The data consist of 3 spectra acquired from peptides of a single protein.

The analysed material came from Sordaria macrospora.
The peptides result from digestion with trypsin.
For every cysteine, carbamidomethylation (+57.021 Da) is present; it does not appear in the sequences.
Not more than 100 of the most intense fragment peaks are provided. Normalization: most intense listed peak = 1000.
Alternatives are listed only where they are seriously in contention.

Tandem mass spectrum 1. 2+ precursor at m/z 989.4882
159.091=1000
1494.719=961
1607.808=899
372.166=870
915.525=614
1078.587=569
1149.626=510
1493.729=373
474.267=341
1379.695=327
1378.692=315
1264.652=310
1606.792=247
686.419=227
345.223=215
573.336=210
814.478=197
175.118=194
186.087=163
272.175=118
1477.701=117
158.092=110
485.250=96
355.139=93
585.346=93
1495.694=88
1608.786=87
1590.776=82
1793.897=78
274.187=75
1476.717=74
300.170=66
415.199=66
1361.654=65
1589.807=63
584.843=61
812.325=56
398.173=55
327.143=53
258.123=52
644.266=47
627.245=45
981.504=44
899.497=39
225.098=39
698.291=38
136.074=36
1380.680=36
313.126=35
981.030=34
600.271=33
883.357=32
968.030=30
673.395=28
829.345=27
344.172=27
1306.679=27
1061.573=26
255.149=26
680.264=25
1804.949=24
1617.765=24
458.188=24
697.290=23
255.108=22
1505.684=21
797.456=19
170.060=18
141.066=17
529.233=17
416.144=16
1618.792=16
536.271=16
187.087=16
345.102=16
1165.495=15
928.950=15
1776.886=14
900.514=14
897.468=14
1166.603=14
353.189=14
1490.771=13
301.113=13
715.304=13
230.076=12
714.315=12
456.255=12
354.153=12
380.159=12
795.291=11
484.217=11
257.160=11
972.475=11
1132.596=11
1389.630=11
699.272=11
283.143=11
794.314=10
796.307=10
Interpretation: NAWLDNDAYTQLVEAVR
Estimated confidence: very high
Peak annotations:
* 159.091 = immonium W
* 372.166 = b3
* 915.525 = y8
* 1078.587 = y9
* 1149.626 = y10
* 1493.729 = y13
* 474.267 = y4
* 1379.695 = y12 M+1
* 1378.692 = y12
* 1264.652 = y11
* 1606.792 = y14
* 686.419 = y6
* 345.223 = y3
* 573.336 = y5
* 814.478 = y7
* 175.118 = y1
* 186.087 = b2
* 272.175 = int WL-CO
* 158.092 = a2
* 485.250 = b4
* 355.139 = b3-NH3
* 274.187 = y2
* 300.170 = int WL
* 415.199 = int WLD
* 812.325 = b7-NH3
* 258.123 = int AW
* 136.074 = immonium Y
* 600.271 = b5
* 883.357 = b8-NH3
* 829.345 = b7
* 344.172 = a3
* 458.188 = int LDND
* 697.290 = b6-NH3
* 797.456 = y7-NH3
* 345.102 = int DND
* 301.113 = int NDA
* 230.076 = int DN
* 714.315 = b6
* 456.255 = y4-H2O
* 354.153 = b3-H2O
* 257.160 = y2-NH3
* 1132.596 = y10-NH3

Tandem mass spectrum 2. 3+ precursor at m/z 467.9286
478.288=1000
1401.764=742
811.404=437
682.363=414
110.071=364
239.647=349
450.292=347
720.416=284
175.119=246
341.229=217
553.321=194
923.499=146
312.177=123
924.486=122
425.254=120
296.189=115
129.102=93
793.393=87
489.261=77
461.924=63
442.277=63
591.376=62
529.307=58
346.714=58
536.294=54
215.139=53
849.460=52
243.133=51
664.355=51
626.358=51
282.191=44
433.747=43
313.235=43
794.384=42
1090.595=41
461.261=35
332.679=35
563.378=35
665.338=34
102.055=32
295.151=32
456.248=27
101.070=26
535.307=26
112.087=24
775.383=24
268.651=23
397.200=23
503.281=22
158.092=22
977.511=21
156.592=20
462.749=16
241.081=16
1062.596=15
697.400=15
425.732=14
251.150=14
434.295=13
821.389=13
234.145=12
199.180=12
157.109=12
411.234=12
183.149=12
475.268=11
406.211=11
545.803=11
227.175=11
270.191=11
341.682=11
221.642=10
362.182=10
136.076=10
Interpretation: RLAHLEEQLHR
Estimated confidence: very high
Peak annotations:
* 478.288 = b4
* 1401.764 = prec
* 811.404 = y6
* 682.363 = y5
* 110.071 = immonium H
* 239.647 = b4^2+
* 450.292 = a4
* 720.416 = b6
* 175.119 = y1
* 341.229 = b3
* 553.321 = y4
* 312.177 = y2
* 924.486 = y7
* 425.254 = y3
* 296.189 = b5^2+
* 793.393 = y6-H2O
* 489.261 = b8^2+
* 461.924 = prec-H2O^3+
* 591.376 = b5
* 536.294 = y4-NH3
* 215.139 = int LE-CO
* 849.460 = b7
* 243.133 = int LE
* 664.355 = y5-H2O
* 313.235 = a3
* 794.384 = y6-NH3
* 1090.595 = b9
* 461.261 = b4-NH3
* 332.679 = y5-H2O^2+
* 563.378 = a5
* 665.338 = y5-NH3
* 102.055 = immonium E
* 295.151 = y2-NH3
* 101.070 = immonium Q
* 535.307 = y4-H2O
* 112.087 = immonium R-NH3
* 268.651 = y4-NH3^2+
* 397.200 = y6-H2O^2+
* 158.092 = y1-NH3
* 977.511 = b8
* 156.592 = y2^2+
* 462.749 = y7^2+
* 251.150 = int HL
* 157.109 = y1-H2O
* 406.211 = y6^2+
* 545.803 = b9^2+
* 270.191 = b2
* 341.682 = y5^2+

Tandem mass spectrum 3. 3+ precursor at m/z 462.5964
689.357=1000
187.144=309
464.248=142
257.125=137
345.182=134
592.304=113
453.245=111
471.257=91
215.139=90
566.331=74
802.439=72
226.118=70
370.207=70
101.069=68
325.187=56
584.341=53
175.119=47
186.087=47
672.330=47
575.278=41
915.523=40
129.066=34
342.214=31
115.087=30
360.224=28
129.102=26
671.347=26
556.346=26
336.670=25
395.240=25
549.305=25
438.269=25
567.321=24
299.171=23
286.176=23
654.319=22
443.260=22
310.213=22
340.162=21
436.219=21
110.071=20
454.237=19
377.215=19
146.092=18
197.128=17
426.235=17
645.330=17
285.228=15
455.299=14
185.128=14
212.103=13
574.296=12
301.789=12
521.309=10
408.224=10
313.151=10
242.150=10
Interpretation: TIAGQILPQSTTR
Estimated confidence: very high
Peak annotations:
* 689.357 = y6
* 187.144 = a2
* 464.248 = y4
* 257.125 = int AGQ
* 345.182 = y6^2+
* 592.304 = y5
* 453.245 = b5-H2O
* 471.257 = b5
* 215.139 = b2
* 566.331 = b6-H2O
* 802.439 = y7
* 226.118 = int PQ
* 370.207 = int IAGQ
* 325.187 = b4-H2O
* 584.341 = b6
* 175.119 = y1
* 186.087 = int GQ
* 672.330 = y6-NH3
* 575.278 = y5-NH3
* 915.523 = y8
* 129.066 = int AG
* 671.347 = y6-H2O
* 556.346 = a6
* 336.670 = y6-NH3^2+
* 299.171 = int GQI
* 286.176 = b3
* 443.260 = a5
* 377.215 = y3
* 197.128 = b2-H2O
* 426.235 = int LPQS
* 185.128 = int IA
* 574.296 = y5-H2O
* 313.151 = int PQS
* 242.150 = int QI

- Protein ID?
  Uncharacterized protein (SMACR_06077, A0A8S8ZRW3).

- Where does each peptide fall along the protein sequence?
  NAWLDNDAYTQLVEAVR (51-67), RLAHLEEQLHR (510-520), TIAGQILPQSTTR (554-566).

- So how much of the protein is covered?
  Of the 607 residues in the protein, the peptides cover 41, or 7%.